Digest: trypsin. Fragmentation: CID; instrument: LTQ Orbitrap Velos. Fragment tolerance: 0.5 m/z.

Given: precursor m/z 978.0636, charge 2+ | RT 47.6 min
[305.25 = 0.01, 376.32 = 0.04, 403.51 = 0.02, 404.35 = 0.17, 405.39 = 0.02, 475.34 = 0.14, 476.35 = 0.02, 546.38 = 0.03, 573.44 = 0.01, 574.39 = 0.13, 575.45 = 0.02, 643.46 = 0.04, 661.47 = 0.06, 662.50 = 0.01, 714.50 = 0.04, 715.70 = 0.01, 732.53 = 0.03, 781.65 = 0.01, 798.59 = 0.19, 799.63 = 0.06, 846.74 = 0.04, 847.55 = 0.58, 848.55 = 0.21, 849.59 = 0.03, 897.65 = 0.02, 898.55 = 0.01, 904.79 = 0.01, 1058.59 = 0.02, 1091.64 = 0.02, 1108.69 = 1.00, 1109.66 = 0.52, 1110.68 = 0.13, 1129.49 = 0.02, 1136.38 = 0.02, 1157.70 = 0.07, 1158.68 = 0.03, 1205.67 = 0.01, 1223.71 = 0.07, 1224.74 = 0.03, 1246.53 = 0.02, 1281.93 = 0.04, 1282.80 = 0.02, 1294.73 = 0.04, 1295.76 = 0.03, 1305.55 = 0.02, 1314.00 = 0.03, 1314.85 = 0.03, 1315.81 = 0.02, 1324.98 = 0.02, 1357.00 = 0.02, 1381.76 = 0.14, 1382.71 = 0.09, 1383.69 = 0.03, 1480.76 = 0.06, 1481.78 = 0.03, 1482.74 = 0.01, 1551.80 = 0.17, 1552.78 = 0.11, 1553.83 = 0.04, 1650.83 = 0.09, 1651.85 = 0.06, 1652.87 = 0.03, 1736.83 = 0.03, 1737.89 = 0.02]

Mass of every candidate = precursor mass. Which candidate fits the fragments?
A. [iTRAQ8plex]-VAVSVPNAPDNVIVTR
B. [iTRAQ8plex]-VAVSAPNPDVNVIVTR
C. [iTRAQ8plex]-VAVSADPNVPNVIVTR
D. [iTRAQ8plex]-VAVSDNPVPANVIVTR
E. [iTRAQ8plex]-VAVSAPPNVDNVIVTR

(C)
b and y ions with a match: 8 for A, 10 for B, 16 for C, 8 for D and 10 for E.

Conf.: firm, 99%
Fragment ions:
m/z 376.32: a1
m/z 404.35: b1
m/z 405.39: b1 13C
m/z 475.34: b2
m/z 476.35: b2 13C
m/z 546.38: a3
m/z 574.39: b3
m/z 575.45: b3 13C
m/z 643.46: b4-H2O
m/z 661.47: b4
m/z 662.50: b4 13C
m/z 714.50: b5-H2O
m/z 732.53: b5
m/z 798.59: y7
m/z 799.63: y7 13C
m/z 847.55: b6
m/z 848.55: b6 13C
m/z 1058.59: b8
m/z 1091.64: y10-NH3
m/z 1108.69: y10
m/z 1109.66: y10 13C
m/z 1157.70: b9
m/z 1158.68: b9 13C
m/z 1205.67: y11-H2O
m/z 1223.71: y11
m/z 1224.74: y11 13C
m/z 1294.73: y12
m/z 1295.76: y12 13C
m/z 1381.76: y13
m/z 1382.71: y13 13C
m/z 1480.76: y14
m/z 1481.78: y14 13C
m/z 1551.80: y15
m/z 1552.78: y15 13C